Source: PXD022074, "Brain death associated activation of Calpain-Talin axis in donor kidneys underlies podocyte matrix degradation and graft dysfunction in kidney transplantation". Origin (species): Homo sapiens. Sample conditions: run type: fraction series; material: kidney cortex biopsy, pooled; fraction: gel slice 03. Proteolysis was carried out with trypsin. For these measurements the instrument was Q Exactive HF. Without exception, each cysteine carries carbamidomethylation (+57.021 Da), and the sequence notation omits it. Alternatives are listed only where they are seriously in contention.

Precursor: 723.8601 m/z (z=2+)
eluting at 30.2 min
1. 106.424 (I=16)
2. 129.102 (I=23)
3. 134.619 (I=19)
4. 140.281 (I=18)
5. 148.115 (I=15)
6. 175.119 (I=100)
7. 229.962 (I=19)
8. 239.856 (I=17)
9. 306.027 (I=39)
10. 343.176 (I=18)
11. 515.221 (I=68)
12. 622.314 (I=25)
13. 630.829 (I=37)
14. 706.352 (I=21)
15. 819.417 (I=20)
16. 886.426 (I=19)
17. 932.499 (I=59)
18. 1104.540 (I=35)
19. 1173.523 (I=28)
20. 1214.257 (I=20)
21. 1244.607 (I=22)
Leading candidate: GERGDLQSQAMVR
Reliability: very high, 99%
Alternative assignments: -
Molecular formula: C57H99N21O21S | Calculated monoisotopic mass: 1445.7045 Da | Precursor error: +0.8 ppm | From protein: Collagen alpha-1(XIV) chain (COL14A1, Q05707) | Location: 1605-1617
Ion assignments: 175.119 is y1, 819.417 is y7, 932.499 is y8, 1104.540 is y10, 630.829 is y11(2+), 343.176 is b3, 515.221 is b5, 1173.523 is b11, 622.314 is y11-NH3(2+)